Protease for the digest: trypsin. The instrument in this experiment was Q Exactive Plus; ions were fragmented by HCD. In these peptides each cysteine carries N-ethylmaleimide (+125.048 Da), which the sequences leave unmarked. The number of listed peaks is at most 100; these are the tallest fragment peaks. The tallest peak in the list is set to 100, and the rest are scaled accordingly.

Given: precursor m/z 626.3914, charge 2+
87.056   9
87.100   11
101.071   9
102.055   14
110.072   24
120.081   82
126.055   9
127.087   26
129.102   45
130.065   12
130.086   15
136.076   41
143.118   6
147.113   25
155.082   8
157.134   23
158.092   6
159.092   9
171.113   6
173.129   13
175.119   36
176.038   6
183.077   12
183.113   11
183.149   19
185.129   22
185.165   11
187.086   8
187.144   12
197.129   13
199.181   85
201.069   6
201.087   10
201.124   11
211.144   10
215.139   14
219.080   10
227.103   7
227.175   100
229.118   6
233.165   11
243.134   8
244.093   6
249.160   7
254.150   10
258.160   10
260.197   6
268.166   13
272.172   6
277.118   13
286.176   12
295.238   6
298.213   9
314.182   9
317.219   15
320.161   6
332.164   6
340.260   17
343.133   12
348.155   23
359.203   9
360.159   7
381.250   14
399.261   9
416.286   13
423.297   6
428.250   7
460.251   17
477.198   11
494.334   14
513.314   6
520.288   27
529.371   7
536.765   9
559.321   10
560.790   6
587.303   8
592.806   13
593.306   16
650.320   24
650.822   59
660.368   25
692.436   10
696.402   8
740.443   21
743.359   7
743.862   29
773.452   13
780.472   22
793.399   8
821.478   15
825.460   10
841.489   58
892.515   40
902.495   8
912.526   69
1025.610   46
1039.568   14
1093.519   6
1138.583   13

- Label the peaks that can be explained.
  b2 227.175, a2 199.181, y8 912.526, y7 841.489, y9 1025.610, y1 175.119, y6 740.443, b3 340.260, b5-H2O 494.334, IAT-H2O internal 268.166, IAT internal 286.176, LIAT internal 399.261, immonium Q 101.071, immonium N 87.056, y5++ 314.182, LIA internal 298.213, y9++ 513.314, y1-NH3 158.092

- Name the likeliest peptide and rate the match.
  ILIATLPQNLR
Conf.: almost certain, 99%

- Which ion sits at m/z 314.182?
  Identity of m/z 314.182: y5++ - the last 5 residues (PQNLR), charge 2+.

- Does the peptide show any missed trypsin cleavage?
  No, none.

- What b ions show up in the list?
  b2 and b3.